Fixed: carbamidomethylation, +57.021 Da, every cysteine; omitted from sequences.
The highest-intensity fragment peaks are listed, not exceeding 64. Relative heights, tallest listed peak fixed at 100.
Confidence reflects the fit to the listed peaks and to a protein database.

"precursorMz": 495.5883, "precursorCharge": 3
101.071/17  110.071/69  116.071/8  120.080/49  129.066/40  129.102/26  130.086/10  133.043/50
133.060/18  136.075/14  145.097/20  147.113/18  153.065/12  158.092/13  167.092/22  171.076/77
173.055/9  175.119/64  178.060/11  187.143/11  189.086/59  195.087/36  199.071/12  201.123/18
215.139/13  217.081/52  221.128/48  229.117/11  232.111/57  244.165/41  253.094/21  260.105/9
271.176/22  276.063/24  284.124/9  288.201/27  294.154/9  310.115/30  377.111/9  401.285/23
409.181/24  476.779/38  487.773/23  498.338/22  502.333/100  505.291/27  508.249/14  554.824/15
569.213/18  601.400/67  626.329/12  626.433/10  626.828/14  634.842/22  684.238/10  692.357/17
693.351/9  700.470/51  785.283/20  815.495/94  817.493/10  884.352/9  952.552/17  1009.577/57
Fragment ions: 175.12 -> y1, 288.20 -> y2, 401.29 -> y3, 502.33 -> y4, 601.40 -> y5, 700.47 -> y6, 815.50 -> y7, 952.55 -> y8, 476.78 -> y8++, 1009.58 -> y9, 505.29 -> y9++, 554.82 -> y10++, 634.84 -> y11++, 692.36 -> y12++, 217.08 -> b2, 377.11 -> b3, 785.28 -> b7, 884.35 -> b8, 158.09 -> y1-NH3, 271.18 -> y2-NH3, 626.33 -> y11-NH3++, 199.07 -> b2-H2O, 189.09 -> a2, 167.09 -> GH-CO internal, 187.14 -> TL-CO internal, 195.09 -> GH internal, 201.12 -> VT internal, 215.14 -> TL internal, 232.11 -> CV-CO internal, 253.09 -> HD internal, 260.11 -> CV internal, 276.06 -> DC internal, 294.15 -> VGH internal, 310.12 -> GHD internal, 409.18 -> VGHD internal, 110.07 -> imm. H, 133.04 -> imm. C(cam), 626.83 -> y11-NH3++ iso1
Top hit: TDCVGHDVVTLLR
How sure: very strong
Modified residues: only the fixed ones
Calculated mass: 1483.7453 Da
Explained intensity: 69%
Backbone bonds with an ion: 12 of 12
From protein: Hexokinase-1 (HK1, P19367)
Residues whose order the peaks leave open: none

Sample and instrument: The biological source of the sample is Homo sapiens. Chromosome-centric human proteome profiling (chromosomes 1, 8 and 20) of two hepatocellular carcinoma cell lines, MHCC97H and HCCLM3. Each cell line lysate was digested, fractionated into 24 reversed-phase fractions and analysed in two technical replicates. Recorded for this sample: run type: fraction series; strain: HCCLM3; material: cells; health: hepatocellular carcinoma; method: Q Exactive, data-dependent LC-MS/MS. These are HCD spectra.